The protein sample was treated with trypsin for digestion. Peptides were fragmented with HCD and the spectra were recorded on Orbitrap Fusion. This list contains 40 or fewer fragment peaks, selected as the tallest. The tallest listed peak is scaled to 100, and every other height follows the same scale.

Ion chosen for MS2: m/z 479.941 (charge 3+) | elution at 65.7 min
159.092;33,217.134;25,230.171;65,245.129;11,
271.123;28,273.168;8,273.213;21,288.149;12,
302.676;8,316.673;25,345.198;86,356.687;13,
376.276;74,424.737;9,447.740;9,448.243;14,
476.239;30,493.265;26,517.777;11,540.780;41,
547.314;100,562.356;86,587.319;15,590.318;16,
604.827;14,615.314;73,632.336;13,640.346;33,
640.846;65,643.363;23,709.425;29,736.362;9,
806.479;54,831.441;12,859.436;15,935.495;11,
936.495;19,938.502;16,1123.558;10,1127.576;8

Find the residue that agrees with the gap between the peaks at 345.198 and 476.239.
Observed difference: 131.041. Matching residue: methionine (M). Residue mass: 131.040.

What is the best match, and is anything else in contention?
{"[TMT6plex]-DMRPFWK[TMT6plex]": "99%"}

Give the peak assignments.
547.31  y6^2+
562.36  y2
345.20  b1
376.28  y1
615.31  b3-17
230.17  whole tag
806.48  y4
159.09  immonium W
476.24  b2
709.43  y3
316.67  b3^2+
217.13  internal-PF-28
859.44  b5-17
448.24  a2
632.34  b3
356.69  b4-17^2+
288.15  internal-MR
245.13  internal-PF
273.17  y2-17^2+

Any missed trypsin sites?
Zero.

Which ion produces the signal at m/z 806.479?
The peak at m/z 806.479 belongs to y4, i.e. the last 4 residues (PFWK), charge 1+.